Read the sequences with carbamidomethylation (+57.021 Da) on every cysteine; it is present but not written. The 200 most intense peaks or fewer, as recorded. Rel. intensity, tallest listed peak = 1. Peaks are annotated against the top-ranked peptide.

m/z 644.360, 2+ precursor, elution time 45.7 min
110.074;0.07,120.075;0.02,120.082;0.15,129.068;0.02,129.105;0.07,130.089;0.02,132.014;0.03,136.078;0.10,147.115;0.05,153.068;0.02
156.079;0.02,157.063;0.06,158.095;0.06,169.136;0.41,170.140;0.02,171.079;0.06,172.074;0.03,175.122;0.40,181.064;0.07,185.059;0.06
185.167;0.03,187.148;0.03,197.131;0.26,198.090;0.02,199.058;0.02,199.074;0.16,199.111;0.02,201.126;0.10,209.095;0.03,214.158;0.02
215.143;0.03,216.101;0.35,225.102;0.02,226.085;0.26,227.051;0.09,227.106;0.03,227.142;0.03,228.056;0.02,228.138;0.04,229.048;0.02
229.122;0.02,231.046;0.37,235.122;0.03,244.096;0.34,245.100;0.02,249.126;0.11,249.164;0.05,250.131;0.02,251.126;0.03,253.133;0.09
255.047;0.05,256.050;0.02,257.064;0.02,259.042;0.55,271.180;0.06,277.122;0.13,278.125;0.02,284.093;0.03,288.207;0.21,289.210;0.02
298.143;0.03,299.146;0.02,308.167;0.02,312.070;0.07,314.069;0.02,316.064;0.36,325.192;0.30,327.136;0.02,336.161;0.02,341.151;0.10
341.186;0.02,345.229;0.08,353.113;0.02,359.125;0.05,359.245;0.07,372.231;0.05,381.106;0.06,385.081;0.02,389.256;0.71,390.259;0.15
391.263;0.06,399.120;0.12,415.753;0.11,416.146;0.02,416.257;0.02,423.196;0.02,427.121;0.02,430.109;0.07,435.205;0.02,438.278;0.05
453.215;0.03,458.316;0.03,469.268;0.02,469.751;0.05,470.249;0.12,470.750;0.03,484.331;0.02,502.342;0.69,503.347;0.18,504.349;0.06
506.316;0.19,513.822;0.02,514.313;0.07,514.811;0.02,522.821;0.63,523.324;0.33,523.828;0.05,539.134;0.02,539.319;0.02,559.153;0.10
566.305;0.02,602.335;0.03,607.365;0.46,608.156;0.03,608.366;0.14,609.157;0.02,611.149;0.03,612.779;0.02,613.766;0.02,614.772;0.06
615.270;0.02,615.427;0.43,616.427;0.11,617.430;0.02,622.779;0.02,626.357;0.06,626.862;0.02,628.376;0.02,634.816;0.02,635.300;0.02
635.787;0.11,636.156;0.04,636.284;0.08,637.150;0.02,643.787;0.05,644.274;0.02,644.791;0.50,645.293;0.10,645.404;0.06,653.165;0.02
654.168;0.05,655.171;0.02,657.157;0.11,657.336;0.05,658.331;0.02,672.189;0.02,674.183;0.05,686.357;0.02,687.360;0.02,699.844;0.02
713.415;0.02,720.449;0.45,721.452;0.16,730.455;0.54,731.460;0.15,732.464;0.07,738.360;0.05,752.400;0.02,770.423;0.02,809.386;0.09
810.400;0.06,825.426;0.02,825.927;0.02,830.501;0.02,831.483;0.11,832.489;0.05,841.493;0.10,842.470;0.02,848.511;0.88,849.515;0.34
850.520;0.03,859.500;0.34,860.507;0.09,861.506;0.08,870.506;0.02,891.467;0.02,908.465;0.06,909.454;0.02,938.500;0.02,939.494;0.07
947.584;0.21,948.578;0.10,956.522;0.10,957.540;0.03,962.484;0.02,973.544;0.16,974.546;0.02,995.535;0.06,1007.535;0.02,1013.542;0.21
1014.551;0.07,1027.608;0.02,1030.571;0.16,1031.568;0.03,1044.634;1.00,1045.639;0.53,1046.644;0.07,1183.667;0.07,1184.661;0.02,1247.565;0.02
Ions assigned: 175.122 [y1 +R]; 288.207 [y2 +L]; 359.245 [y3 +A]; 506.316 [y4 +F]; 607.365 [y5 +T]; 720.449 [y6 +L]; 848.511 [y7 +Q]; 947.584 [y8 +V]; 1044.634 [y9 +P]; 522.821 [y9 2+]; 244.096 [b2 +NE]; 341.151 [b3 +P]; 158.095 [y1-NH3]; 271.180 [y2-NH3]; 830.501 [y7-H2O]; 831.483 [y7-NH3]; 415.753 [y7-H2O 2+]; 1027.608 [y9-NH3]; 514.313 [y9-NH3 2+]; 226.085 [b2-H2O]; 423.196 [b4-NH3]; 216.101 [a2]; 325.192 [int PVQ]; 438.278 [int PVQL]; 120.082 [imm. F]; 245.100 [b2 M+1]; 289.210 [y2 M+1]; 416.257 [y7-H2O 2+ M+1]; 514.811 [y9-NH3 2+ M+1]; 523.324 [y9 2+ M+1]; 523.828 [y9 2+ M+2]; 608.366 [y5 M+1]; 721.452 [y6 M+1]; 832.489 [y7-NH3 M+1]; 849.515 [y7 M+1]; 850.520 [y7 M+2]; 1045.639 [y9 M+1]; 1046.644 [y9 M+2]
Top hit: NEPVQLTFALR [0.99]
Modifications: none | Chemical formula: C58H94N16O17 | Matched intensity: 40% | Bond coverage: 9 of 10 | From protein: Proliferating cell nuclear antigen (PCNA, P12004) | Protein positions: 200-210 | Organism: Homo sapiens

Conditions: This sample is of Homo sapiens origin. Fragmented using HCD.